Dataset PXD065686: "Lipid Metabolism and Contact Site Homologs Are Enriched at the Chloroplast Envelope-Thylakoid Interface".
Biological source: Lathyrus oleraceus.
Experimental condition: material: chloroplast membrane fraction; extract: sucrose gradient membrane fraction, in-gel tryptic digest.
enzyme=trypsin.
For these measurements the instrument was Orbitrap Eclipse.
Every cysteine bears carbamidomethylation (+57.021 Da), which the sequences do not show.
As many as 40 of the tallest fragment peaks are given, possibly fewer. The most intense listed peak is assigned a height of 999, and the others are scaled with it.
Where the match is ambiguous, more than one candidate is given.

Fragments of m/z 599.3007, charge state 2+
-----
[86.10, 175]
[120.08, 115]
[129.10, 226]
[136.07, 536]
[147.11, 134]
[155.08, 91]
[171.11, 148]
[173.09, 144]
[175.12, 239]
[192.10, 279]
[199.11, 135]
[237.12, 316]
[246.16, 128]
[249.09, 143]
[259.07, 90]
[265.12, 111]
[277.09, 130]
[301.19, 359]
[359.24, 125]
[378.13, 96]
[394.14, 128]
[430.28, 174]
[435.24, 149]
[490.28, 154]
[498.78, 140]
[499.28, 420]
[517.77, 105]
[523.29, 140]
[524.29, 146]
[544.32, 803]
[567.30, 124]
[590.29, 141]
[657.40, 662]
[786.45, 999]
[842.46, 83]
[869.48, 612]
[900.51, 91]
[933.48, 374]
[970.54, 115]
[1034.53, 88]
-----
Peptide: YTM[Oxidation]EINALAR (confidence 99%)
Mods: oxidation on M3
Molecular formula: C51H84N14O17S
Calculated mass: 1196.5860 Da
Matched intensity: 67%
Bond coverage: 9 of 9
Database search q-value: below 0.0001
Precursor neutral mass: 1196.587 Da
Residues whose order the peaks leave open: none
Peak assignments:
m/z 86.10: imm. L/I
m/z 136.07: imm. Y
m/z 175.12: y1
m/z 237.12: a2
m/z 246.16: y2
m/z 249.09: int TM[Oxidation]
m/z 259.07: int M[Oxidation]E-H2O
m/z 265.12: b2
m/z 277.09: int M[Oxidation]E
m/z 359.24: y3
m/z 378.13: int TM[Oxidation]E
m/z 394.14: b3-H2O
m/z 430.28: y4
m/z 517.77: y9++
m/z 544.32: y5
m/z 567.30: precursor-CH4SO++
m/z 590.29: precursor-H2O++
m/z 657.40: y6
m/z 786.45: y7
m/z 869.48: y8-CH4SO
m/z 933.48: y8
m/z 1034.53: y9